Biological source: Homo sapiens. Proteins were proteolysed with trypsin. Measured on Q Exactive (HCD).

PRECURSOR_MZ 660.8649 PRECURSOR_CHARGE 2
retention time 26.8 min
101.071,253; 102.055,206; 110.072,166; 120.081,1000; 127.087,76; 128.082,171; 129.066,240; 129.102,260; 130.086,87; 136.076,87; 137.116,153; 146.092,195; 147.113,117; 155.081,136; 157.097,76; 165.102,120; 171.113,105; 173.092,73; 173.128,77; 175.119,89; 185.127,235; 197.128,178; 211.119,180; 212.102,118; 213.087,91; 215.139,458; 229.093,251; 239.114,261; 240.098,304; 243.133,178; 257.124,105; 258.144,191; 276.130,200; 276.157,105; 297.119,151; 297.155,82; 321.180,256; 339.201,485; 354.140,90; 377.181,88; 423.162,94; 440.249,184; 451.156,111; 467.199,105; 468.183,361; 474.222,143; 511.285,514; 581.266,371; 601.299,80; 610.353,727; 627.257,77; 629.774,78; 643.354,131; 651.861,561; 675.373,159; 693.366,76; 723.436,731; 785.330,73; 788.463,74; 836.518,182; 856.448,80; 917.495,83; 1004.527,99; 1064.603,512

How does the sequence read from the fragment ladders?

Neutral mass 1319.715 Da (precursor m/z 660.8649, 2+).

The y series is read from the C-terminus and starts from water plus a proton (19.018):
y1 185.127: +166.109 = R(+10.01)
y3 339.201: +154.074 = a gap that could be G + P
y4 440.249: +101.048 = T
y5 511.285: +71.036 = A
y6 610.353: +99.068 = V
y7 723.436: +113.083 = L/I
y8 836.518: +113.082 = L/I
y? 1064.603: +228.085 = a gap that could be M + P, or N + N
Step from the last y ion to MH+: 256.12 = perhaps Q + Q

Combined: <256.12><228.085>LLVAT<154.074>R(+10.01). These steps give only the mass of each gap. Any L could be I.

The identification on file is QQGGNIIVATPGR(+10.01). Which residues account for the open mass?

256.12 Da is QQ, whose residues add up to 256.117.
228.085 Da is GGN, whose residues add up to 228.086.
154.074 Da is PG, whose residues add up to 154.074.
The peptide's calculated mass is 1319.719 Da.

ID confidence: 0.99
Marked peaks: 101.071 a1, 127.087 internal PG-CO, 155.081 internal PG, 171.113 internal VA, 173.092 internal AT, 185.127 y1, 229.093 internal GGN, 239.114 b2-H2O, 240.098 b2-NH3, 257.124 b2, 297.119 b3-NH3, 339.201 y3, 354.140 b4-NH3, 440.249 y4, 467.199 b5-H2O, 468.183 b5-NH3, 511.285 y5, 581.266 b6-NH3, 610.353 y6, 651.861 precursor-H2O²⁺, 693.366 b7-H2O, 723.436 y7, 836.518 y8, 1064.603 y11